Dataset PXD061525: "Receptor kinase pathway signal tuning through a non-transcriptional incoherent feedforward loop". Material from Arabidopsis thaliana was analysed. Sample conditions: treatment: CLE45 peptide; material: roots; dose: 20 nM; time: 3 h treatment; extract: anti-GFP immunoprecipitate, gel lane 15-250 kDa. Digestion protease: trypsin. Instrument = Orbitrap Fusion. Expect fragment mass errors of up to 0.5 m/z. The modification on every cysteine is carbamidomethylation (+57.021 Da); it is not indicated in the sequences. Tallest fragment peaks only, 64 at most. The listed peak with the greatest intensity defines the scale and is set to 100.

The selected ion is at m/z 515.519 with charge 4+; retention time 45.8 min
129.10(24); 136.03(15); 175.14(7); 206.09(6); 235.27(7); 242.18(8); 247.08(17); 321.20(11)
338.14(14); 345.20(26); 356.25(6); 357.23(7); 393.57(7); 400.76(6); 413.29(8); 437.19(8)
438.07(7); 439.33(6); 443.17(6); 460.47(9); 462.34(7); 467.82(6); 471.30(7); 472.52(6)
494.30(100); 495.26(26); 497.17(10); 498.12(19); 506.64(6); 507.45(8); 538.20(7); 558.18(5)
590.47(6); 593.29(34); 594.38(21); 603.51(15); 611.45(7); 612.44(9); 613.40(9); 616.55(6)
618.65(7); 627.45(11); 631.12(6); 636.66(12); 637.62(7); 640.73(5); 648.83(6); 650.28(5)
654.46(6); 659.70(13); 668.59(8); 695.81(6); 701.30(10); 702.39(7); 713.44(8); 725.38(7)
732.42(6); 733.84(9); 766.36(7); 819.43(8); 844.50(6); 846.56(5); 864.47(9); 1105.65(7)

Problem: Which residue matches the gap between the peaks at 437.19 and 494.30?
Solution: Spacing 57.11 -> glycine (G), residue mass 57.02.

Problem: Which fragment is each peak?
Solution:
  175.14 y1 +R
  338.14 y2 +Y
  437.19 y3 +V
  494.30 y4 +G
  593.29 y5 +V
  413.29 y7++ +TM
  242.18 b2 +LK
  356.25 b3 +N
  471.30 b4 +D
  701.30 b6 +TE
  864.47 b7 +Y
  1105.65 b9 +KL
  733.84 b12++ +ETM
  321.20 y2-NH3
  136.03 imm(Y)
  495.26 y4 isotope

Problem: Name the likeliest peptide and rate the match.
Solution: LKNDTEYKLETMVGVYR (secure)

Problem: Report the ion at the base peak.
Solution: m/z 494.30 = y4; the last 4 residues (GVYR), charge 1+.

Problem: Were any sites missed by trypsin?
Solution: Missed after K2 and K8; count 2.